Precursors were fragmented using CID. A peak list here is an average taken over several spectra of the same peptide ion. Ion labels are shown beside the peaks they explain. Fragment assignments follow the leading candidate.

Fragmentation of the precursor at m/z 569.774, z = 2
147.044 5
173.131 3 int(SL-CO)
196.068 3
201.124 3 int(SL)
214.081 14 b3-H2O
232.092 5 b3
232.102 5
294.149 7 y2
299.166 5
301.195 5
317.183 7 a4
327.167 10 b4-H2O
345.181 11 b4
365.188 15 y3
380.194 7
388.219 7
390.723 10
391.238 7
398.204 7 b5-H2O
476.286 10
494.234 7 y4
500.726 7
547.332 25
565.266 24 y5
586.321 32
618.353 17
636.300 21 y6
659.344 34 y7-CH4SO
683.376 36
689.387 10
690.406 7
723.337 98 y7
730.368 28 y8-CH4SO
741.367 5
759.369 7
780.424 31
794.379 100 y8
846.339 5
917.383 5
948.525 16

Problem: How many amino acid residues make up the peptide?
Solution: The peptide is 12 residues long.

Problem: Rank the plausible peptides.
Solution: GSSLASAAEAM[Oxidation]K
Confidence in the match: very high, 99%

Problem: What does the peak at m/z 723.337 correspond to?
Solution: m/z 723.337 corresponds to y7, i.e. the last 7 residues (SAAEAMK), charge 1+.

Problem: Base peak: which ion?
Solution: The identity of the m/z 794.379 peak is y8: the last 8 residues (ASAAEAMK), charge 1+.

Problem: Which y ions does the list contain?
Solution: y2, y3, y4, y5, y6, y7 and y8.